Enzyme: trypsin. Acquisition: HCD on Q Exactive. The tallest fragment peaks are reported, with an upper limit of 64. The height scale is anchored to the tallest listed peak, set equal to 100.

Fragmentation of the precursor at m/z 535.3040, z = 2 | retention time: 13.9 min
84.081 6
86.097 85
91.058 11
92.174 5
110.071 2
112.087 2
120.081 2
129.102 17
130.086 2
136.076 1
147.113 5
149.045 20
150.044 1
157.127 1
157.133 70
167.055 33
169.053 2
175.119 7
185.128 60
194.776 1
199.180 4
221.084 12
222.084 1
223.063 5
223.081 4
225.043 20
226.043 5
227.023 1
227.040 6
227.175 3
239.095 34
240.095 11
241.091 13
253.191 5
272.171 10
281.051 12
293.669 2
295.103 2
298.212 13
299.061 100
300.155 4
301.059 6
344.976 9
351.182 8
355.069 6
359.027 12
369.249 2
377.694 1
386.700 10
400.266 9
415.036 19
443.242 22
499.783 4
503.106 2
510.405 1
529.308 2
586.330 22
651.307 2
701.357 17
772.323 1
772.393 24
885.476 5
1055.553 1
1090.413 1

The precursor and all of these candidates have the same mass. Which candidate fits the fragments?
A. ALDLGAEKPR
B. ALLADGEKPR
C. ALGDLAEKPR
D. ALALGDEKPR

B, which is ALLADGEKPR. The matched b and y ions number 9 for A, 16 for B, 8 for C and 11 for D.

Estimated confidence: 99%
Assignments: 86.097 immonium L/I; 157.133 a2; 185.128 b2; 772.393 y7; 586.330 y5; 443.242 y8^2; 701.357 y6; 298.212 b3; 386.700 y7^2; 272.171 y2; 400.266 y3; 351.182 y6^2; 175.119 y1; 84.081 immonium K-17; 885.476 y8; 199.180 int. LL-28; 300.155 int. LAD; 499.783 y9^2; 227.175 int. LL; 293.669 y5^2; 529.308 y4; 112.087 immonium R-17; 369.249 b4; 377.694 y7-18^2